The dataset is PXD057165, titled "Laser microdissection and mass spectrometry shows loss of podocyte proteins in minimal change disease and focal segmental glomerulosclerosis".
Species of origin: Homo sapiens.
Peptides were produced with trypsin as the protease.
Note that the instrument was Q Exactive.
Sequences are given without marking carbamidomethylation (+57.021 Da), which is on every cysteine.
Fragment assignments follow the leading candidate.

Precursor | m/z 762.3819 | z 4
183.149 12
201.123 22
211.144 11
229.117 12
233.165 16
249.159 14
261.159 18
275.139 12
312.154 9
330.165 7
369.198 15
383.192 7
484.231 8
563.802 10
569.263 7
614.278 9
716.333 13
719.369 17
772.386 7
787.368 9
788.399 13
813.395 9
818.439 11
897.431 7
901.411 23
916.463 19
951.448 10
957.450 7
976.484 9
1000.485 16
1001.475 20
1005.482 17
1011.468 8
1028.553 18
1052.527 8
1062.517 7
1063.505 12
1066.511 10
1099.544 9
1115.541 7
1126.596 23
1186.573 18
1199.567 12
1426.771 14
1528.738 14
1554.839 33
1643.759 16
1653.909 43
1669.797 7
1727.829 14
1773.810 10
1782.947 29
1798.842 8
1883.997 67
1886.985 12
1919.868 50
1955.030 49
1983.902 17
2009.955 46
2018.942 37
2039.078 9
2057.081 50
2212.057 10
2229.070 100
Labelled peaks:
m/z 369.198: y3
m/z 614.278: y5
m/z 1062.517: y9
m/z 1199.567: y10
m/z 1528.738: y13
m/z 1643.759: y14
m/z 1919.868: y16
m/z 2018.942: y17
m/z 1066.511: y18++
m/z 2229.070: y19
m/z 261.159: b2
m/z 719.369: b7
m/z 818.439: b8
m/z 951.448: y16-H2O++
m/z 1001.475: y17-NH3++
m/z 2212.057: y19-NH3
m/z 233.165: a2
m/z 312.154: int. TDL-H2O
m/z 330.165: int. TDL
Suggested sequence: IFVGSSQVPIVFEN[Deamidated]TDLHSYVVMNHGR
Estimated probability: 70%
Competing matches: IFVGSSQVPIVFENTDLHSYVVMN[Deamidated]HGR, probability 15%
Positional isomers that this scan does not fully resolve.
Species: Homo sapiens
Measured neutral mass: 3045.498 Da